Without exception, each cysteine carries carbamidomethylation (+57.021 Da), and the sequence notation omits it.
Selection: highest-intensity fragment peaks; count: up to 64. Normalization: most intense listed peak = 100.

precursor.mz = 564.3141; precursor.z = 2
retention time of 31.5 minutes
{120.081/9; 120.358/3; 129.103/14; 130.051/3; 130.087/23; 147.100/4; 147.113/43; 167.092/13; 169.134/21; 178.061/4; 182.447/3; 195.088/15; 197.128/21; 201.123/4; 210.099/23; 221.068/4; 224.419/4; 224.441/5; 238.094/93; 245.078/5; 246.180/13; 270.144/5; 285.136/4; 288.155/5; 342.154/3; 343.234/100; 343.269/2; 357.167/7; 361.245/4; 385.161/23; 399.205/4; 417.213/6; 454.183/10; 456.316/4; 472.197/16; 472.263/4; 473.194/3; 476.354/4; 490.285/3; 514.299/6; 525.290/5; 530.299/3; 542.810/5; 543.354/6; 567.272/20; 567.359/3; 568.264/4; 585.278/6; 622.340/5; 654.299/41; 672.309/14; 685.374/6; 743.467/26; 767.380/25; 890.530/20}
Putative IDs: {"[+43.0058]-GHFSISIPVK": "90%"}
Molecular formula: C52H82N14O14
Calculated mass: 1126.6135 Da
Backbone bonds with an ion: 9 of 9
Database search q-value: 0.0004
Source protein: Alpha-2-macroglobulin (A2M, P01023)
Residues: 522-531
Protein's organism: Homo sapiens
Precursor neutral mass: 1126.614 Da
Stretches of unproven order: none
Assigned peaks:
y1 147.113
y2 246.180
y3 343.234
y4 456.316
y5 543.354
y7 743.467
y8 890.530
y9++ 514.299
b2 238.094
b3 385.161
b4 472.197
b5 585.278
b6 672.309
y1-H2O 129.103
y1-NH3 130.087
b4-H2O 454.183
b5-H2O 567.272
b6-H2O 654.299
b7-H2O 767.380
a2 210.099
a3 357.167
internal PV-CO 169.134
internal PV 197.128
internal SI 201.123
internal SIS-H2O 270.144
internal HF 285.136
internal SIS 288.155
imm F 120.081

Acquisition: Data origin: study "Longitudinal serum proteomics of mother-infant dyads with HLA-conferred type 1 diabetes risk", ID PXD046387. The biological source of the sample is Homo sapiens. The sample: material: serum; clinical group: HLA-conferred type 1 diabetes risk; time: time of delivery. The protease used was trypsin. The measurements used Q Exactive HF as the mass spectrometer and HCD for fragmentation.